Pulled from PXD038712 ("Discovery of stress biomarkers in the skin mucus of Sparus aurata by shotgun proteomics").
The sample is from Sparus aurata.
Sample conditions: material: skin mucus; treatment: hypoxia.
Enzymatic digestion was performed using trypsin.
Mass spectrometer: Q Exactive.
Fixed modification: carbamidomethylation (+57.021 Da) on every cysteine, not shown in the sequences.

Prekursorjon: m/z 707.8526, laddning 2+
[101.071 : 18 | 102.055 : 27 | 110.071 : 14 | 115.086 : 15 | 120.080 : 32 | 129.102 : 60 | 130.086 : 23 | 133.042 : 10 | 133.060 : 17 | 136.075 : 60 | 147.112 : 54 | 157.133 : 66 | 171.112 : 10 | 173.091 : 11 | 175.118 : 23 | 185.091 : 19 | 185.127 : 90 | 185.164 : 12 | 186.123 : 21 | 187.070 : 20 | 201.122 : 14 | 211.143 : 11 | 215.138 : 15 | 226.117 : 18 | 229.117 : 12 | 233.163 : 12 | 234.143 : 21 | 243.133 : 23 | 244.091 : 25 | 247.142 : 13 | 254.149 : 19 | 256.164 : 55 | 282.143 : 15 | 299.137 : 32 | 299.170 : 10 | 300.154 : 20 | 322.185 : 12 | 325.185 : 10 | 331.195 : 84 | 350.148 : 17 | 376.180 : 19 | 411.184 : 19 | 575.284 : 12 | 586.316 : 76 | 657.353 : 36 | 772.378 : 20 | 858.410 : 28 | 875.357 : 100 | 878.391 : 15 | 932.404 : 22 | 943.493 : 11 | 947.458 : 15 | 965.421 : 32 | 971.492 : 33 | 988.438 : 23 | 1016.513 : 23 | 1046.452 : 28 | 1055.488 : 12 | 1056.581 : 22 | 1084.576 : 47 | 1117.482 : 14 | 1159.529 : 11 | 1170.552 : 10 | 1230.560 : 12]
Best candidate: ALALNCDAPLNDK
Probability correct: 0.99
Runners-up: none found
Modifications: only the fixed ones
Precursor mass error: -1.1 ppm
Share of listed intensity explained: 36%
Bond coverage: 9 of 12
Measured neutral mass: 1413.691 Da
Order not fixed by the main ion series: A1-L2, P9-L10, N11-D12
Fragment ions: 147.112 -> y1 | 376.180 -> y3 | 586.316 -> y5 | 657.353 -> y6 | 772.378 -> y7 | 932.404 -> y8 | 1046.452 -> y9 | 1159.529 -> y10 | 1230.560 -> y11 | 185.127 -> b2 | 256.164 -> b3 | 129.102 -> y1-18 | 130.086 -> y1-17 | 157.133 -> a2 | 299.170 -> internal ALN | 325.185 -> internal PLN | 133.042 -> imm. C(cam)
Further peaks fit a co-eluting peptide: RVCEEIAIIPSK, 2+, precursor 707.89. Ions: 234.143 -> y2 | 331.195 -> y3 | 858.410 -> b7 | 971.492 -> b8 | 1084.576 -> b9